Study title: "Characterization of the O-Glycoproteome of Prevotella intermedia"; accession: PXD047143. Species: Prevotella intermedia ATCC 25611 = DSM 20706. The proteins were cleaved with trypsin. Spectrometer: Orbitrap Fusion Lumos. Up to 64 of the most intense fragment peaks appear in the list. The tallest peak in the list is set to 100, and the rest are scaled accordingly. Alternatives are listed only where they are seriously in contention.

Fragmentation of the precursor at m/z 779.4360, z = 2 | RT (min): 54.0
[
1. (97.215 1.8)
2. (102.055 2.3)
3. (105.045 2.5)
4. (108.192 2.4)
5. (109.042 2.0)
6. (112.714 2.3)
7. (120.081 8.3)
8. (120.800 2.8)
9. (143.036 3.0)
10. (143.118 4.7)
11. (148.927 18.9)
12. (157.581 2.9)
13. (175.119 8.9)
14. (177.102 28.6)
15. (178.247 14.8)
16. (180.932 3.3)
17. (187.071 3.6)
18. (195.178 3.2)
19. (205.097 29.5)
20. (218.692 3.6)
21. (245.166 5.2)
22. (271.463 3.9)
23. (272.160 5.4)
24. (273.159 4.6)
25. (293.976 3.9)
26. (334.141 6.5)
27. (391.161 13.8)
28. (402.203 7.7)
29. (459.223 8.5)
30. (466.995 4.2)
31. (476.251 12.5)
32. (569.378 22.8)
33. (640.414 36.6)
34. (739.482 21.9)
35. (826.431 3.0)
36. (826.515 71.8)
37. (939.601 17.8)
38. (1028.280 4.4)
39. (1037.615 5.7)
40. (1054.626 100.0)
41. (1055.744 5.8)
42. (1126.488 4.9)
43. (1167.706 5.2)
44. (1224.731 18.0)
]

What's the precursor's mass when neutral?
The neutral mass is 1556.857 Da, from (m/z − 1.00728) × 2.

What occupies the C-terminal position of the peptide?
R, that is, arginine.

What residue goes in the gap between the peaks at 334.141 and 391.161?
Measured gap 57.020 versus residue mass 57.021: a match to glycine (G).

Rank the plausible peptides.
GFEGIN[+0.9840]LSVAPLALR
Match confidence: near certain, 99%
Lower-ranked matches: none

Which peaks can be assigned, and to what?
175.119 y1 | 569.378 y5 | 640.414 y6 | 739.482 y7 | 826.515 y8 | 939.601 y9 | 1054.626 y10 | 1167.706 y11 | 1224.731 y12 | 205.097 b2 | 334.141 b3 | 391.161 b4 | 177.102 a2 | 187.071 internal EG | 102.055 E immonium | 120.081 F immonium

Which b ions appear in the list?
b2, b3 and b4.

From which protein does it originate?
Ancillary SecYEG translocon subunit/Cell division coordinator CpoB TPR domain-containing protein (CTI18_12565, A0A2A6EKK3), residues 166 to 180; the same sequence is also encoded elsewhere (other genes: 6).

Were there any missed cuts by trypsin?
No, none.

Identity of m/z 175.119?
At m/z 175.119: y1, corresponding to the last residue (R), charge 1+.